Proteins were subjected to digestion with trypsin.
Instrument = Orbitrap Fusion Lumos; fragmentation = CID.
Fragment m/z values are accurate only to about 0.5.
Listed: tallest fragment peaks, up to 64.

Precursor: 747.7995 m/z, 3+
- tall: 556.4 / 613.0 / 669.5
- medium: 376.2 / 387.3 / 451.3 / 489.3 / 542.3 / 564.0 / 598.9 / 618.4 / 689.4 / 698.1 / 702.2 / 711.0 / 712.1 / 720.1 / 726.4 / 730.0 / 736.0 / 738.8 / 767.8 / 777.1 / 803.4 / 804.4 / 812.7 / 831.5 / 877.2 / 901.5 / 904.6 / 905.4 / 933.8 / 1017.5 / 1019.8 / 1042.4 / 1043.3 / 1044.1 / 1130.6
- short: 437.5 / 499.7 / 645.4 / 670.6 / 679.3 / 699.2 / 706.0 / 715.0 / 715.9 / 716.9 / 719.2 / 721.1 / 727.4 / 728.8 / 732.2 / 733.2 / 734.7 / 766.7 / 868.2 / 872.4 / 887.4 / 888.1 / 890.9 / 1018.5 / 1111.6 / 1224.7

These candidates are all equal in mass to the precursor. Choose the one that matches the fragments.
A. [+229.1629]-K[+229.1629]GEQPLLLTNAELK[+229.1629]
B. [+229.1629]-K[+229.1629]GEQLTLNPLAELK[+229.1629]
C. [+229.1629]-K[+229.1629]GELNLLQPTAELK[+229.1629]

Candidate A, [+229.1629]-K[+229.1629]GEQPLLLTNAELK[+229.1629]. Match counts for b and y ions: 24 for A, 15 for B and 12 for C.

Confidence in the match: 99%
Annotated peaks: y1 (376.2), b3^2+ (387.3), b4^2+ (451.3), y2 (489.3), b5^2+ (499.7), b6^2+ (556.4), b7^2+ (613.0), y3 (618.4), b8^2+ (669.5), y4 (689.4), b9-H2O^2+ (711.0), b9^2+ (720.1), y11^2+ (734.7), b10^2+ (777.1), y5 (803.4), y5 13C (804.4), b11^2+ (812.7), b12^2+ (877.2), y6-NH3 (887.4), b4 (901.5), y6 (904.6), y6 13C (905.4), b13^2+ (933.8), y7 (1017.5), y7 13C (1018.5), b6 (1111.6), y8 (1130.6), b7 (1224.7)